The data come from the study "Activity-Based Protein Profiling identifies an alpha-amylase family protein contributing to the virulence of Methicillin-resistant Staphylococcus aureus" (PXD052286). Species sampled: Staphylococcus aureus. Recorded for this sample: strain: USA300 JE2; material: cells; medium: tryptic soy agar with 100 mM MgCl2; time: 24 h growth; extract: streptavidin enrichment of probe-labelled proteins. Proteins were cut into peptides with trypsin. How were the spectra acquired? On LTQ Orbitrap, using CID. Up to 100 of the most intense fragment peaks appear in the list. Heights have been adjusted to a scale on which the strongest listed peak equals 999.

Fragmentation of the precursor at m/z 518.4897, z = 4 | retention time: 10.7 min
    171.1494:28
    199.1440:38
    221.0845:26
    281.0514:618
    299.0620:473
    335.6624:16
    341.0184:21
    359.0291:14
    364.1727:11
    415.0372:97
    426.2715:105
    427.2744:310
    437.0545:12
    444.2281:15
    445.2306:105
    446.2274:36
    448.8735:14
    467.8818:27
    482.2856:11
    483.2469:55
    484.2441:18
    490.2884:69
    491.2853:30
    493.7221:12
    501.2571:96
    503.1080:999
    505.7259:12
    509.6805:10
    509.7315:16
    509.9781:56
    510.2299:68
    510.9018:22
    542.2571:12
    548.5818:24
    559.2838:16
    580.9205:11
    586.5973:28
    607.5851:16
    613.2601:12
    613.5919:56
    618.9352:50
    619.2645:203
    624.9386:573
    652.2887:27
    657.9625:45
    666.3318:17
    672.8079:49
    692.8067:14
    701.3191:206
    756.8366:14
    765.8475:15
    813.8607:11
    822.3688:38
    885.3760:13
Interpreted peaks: y6 at 666.33; y12(2+) at 672.81; y12(3+) at 448.87; y13(2+) at 701.32; y13(3+) at 467.88; y15(2+) at 822.37; y15(3+) at 548.58; y16(3+) at 586.60; y17(3+) at 624.94; y18(3+) at 657.96; y18(4+) at 493.72; b2 at 199.14; b5 at 542.26; y13-NH3(2+) at 692.81; y14-NH3(2+) at 756.84; y15-NH3(2+) at 813.86; b12-NH3(2+) at 613.26; a2 at 171.15
Proposed sequence: VVDNNQGGGTHYYPNNHGK - probable
Modifications: none; Molecular formula: C88H127N29O30; Calculated monoisotopic mass: 2069.9304 Da; Error: -0.3 ppm; Backbone bonds with an ion: 8 of 18; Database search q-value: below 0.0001; Order not shown by the fragments: G8-Y13, P14-K19